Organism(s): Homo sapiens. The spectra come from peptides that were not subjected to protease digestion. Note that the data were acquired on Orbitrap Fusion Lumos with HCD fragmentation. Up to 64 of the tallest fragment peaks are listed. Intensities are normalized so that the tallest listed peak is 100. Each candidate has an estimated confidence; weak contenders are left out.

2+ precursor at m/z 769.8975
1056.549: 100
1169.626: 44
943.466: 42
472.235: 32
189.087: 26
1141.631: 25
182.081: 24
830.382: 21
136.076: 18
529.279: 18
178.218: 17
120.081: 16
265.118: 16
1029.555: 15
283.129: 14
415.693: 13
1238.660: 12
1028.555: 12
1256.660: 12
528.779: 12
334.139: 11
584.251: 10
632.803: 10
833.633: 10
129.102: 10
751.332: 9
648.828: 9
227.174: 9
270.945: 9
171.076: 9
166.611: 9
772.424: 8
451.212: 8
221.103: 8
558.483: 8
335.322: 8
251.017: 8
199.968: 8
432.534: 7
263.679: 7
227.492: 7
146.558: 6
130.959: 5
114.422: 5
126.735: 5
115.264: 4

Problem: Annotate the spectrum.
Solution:
y1 +Y 182.081
y2 +T 283.129
b7 830.382
b7^2+ 415.693
b8 +L 943.466
b8^2+ 472.235
b9 +L 1056.549
b9^2+ 528.779
b10 +I 1169.626
b11 +S 1256.660
y2-H2O 265.118
b11-H2O 1238.660
a9 1028.555
a10 1141.631
ST-H2O internal 171.076
ST internal 189.087
LL internal 227.174
imm F 120.081
imm Y 136.076
a9 iso1 1029.555

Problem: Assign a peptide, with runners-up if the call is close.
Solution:
1. FQARPDDLLISTY (99%)

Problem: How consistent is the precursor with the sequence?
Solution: From the calculated m/z, 769.8961, an error of +1.8 ppm follows.

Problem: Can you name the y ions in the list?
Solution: y1 and y2.

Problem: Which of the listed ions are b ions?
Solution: b7, b8, b9, b10 and b11.

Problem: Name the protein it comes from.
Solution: Sulfotransferase 1A1 (SULT1A1, P50225), residues 34 to 46; number of other genes with the same peptide: 1.